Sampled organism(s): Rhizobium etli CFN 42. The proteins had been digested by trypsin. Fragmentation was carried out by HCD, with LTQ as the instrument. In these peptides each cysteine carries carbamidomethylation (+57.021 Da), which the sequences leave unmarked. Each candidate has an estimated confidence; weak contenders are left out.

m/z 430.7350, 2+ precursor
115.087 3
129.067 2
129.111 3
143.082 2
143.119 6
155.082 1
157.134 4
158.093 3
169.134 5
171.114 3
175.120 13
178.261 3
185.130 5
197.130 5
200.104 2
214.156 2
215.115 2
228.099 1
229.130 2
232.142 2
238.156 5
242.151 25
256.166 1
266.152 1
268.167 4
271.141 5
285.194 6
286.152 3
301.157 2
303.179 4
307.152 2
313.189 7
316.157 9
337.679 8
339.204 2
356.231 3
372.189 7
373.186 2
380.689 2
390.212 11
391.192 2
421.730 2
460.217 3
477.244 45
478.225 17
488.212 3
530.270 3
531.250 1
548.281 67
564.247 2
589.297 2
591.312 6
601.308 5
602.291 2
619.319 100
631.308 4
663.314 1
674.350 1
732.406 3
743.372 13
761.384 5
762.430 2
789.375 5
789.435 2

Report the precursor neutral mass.
It comes to 859.455 Da, via (m/z − 1.00728) × 2.

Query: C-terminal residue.
Arginine (R).

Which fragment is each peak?
175.120 y(1), 232.142 y(2), 303.179 y(3), 390.212 y(4), 477.244 y(5), 548.281 y(6), 619.319 y(7), 732.406 y(8), 129.067 b(2), 242.151 b(3), 313.189 b(4), 158.093 y(1)-NH3, 215.115 y(2)-NH3, 286.152 y(3)-NH3, 373.186 y(4)-NH3, 460.217 y(5)-NH3, 530.270 y(6)-H2O, 531.250 y(6)-NH3, 601.308 y(7)-H2O, 602.291 y(7)-NH3, 301.157 y(7)-H2O^2, 214.156 a(3), 285.194 a(4), 421.730 precursor-H2O^2, 115.087 int AA-CO, 143.082 int AA, 143.119 int GI-CO, 157.134 int IA-CO, 171.114 int GI, 185.130 int IA, 256.166 int IAA

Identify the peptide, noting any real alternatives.
AGIAASSAGR
Est. probability: 99%
Other candidates: none

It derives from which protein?
L-threonine aldolase (RHE_CH03568, Q2K4B2), residues 270 to 279.

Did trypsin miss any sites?
None were missed.

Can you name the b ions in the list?
b2, b3 and b4.

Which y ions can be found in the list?
y1, y2, y3, y4, y5, y6, y7 and y8.